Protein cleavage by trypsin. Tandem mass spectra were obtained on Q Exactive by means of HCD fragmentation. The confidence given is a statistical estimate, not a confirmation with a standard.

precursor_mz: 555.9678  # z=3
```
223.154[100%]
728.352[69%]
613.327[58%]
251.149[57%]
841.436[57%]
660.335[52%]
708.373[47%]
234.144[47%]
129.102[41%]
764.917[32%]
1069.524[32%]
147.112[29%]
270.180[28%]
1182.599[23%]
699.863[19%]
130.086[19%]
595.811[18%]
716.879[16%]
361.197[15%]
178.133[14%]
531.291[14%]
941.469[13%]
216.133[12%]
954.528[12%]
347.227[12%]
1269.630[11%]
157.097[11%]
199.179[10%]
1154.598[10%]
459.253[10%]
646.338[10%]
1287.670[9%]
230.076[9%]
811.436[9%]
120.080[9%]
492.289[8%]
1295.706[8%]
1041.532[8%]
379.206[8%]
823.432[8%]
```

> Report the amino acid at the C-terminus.
K, lysine.

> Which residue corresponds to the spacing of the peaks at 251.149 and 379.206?
Gap of 128.057 observed, consistent with residue mass 128.059 for glutamine (Q).

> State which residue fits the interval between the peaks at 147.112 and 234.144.
With a residue mass of 87.032, serine (S) matches the gap of 87.032.

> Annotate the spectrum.
147.112	y1
234.144	y2
347.227	y3
708.373	y12++
764.917	y13++
251.149	b2
379.206	b3
492.289	b4
531.291	b9++
595.811	b10++
660.335	b11++
716.879	b12++
129.102	y1-H2O
130.086	y1-NH3
216.133	y2-H2O
699.863	y12-NH3++
361.197	b3-H2O
223.154	a2
230.076	internal ND

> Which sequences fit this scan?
{"HIQLAIRNDEELSK": "99%"}
Likely interfering peptide: GVILDGPPGTGK, 2+, precursor 555.81. Ions: b2 157.097, b3 270.180, y5 459.253, y7 613.327, y8 728.352, y9 841.436